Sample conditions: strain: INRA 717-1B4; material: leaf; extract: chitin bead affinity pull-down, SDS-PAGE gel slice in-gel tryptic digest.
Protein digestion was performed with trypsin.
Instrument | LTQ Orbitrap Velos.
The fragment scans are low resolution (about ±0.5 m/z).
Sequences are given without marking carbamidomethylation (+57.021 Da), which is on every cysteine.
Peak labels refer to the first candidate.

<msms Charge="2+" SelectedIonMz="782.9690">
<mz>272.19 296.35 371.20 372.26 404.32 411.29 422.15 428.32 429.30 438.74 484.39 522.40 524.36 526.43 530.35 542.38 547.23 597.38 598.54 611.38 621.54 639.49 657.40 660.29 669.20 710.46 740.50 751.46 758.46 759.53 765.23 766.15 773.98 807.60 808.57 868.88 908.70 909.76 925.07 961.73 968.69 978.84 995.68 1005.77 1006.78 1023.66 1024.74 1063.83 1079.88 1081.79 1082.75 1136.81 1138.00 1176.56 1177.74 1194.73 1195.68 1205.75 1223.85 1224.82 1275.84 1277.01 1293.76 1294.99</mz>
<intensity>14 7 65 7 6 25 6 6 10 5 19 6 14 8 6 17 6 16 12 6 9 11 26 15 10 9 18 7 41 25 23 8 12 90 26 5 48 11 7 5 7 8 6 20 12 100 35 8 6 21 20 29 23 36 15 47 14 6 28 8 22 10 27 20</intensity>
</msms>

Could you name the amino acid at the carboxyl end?
R = arginine.

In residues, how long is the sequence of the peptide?
14 amino acid residues.

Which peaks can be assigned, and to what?
y2 (272.19) | y3 (371.20) | y4 (484.39) | y5 (597.38) | y6 (710.46) | y7 (807.60) | y7 2+ (404.32) | y8 (908.70) | y9 (1023.66) | y10 (1136.81) | y11 (1223.85) | y12 2+ (669.20) | b4 (429.30) | b5 (542.38) | b6 (657.40) | b7 (758.46) | b9 (968.69) | b10 (1081.79) | b11 (1194.73) | b12 (1293.76) | y11-H2O (1205.75) | b4-H2O (411.29) | b5-H2O (524.36) | b6-H2O (639.49) | b7-H2O (740.50) | b12-H2O (1275.84) | precursor-H2O 2+ (773.98) | y3 isotope (372.26) | b7 isotope (759.53) | y7 isotope (808.57) | y8 isotope (909.76) | y9 isotope (1024.74) | y10 isotope (1138.00) | b11 isotope (1195.68) | y11 isotope (1224.82) | b12-H2O isotope (1277.01)

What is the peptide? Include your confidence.
* LDLSLDTPIIIVPR, 99%

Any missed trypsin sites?
No site was missed.

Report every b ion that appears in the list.
b4, b5, b6, b7, b9, b10, b11 and b12.